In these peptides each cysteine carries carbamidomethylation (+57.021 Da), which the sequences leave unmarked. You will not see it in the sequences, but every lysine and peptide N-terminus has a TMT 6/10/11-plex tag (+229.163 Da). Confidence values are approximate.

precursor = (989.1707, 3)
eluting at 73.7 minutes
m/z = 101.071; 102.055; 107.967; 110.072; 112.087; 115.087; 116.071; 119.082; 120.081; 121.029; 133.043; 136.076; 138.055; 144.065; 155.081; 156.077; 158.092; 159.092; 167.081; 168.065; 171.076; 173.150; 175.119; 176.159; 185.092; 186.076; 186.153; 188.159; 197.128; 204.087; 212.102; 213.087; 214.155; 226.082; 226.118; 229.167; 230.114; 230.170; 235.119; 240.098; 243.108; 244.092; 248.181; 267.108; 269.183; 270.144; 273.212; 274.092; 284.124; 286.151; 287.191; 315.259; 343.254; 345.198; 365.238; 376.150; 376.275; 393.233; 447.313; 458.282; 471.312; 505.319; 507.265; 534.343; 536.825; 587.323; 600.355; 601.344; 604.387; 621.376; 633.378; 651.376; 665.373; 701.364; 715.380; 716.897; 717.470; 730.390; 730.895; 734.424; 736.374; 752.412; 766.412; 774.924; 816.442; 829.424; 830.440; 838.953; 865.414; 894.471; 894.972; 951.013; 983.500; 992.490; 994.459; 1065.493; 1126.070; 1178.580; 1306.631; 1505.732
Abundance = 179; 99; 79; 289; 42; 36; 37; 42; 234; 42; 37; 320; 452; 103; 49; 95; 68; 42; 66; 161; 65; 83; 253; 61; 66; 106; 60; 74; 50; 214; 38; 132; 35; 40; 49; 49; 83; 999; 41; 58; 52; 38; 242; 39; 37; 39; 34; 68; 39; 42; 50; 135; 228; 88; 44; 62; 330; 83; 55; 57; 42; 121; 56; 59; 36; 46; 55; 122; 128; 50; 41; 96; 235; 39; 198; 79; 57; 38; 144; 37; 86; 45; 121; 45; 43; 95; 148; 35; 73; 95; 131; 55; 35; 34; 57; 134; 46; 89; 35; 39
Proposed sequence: LQEDKEQMAQQLAEETQGFQR - 99%
Modified residues: only the fixed ones | Calculated monoisotopic mass: 2964.5017 Da | Precursor error: -3.8 ppm | Cleavages seen: 17 of 20 | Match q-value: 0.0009
Ions assigned: 230.170: tag ion; 175.119: y1; 665.373: b7^2; 120.081: imm. F; 343.254: b1; 715.380: b4; 101.071: imm. Q; 830.440: b10^2; 730.895: b8^2; 315.259: a1; 1065.493: y9; 894.972: b11^2 M+1; 601.344: b6^2; 766.412: b9^2; 102.055: imm. E; 894.471: b11^2; 1178.580: y10; 736.374: y6; 865.414: y7; 158.092: y1-NH3; 994.459: y8; 507.265: y4; 951.013: b12^2; 600.355: b3; 1126.070: y17^2; 286.151: y2-NH3; 471.312: b2; 112.087: imm. R-NH3; 1505.732: y13; 730.390: internal QEDK; 536.825: b5^2; 983.500: p-NH3^3; 1306.631: y11

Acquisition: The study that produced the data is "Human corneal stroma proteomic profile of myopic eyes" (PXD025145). Material from Homo sapiens was analysed. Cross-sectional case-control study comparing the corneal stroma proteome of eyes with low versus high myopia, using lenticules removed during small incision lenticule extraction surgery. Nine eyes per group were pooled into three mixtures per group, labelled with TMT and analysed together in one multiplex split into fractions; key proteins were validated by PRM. Enzymatic digestion was performed using trypsin. These are HCD spectra acquired on Q Exactive.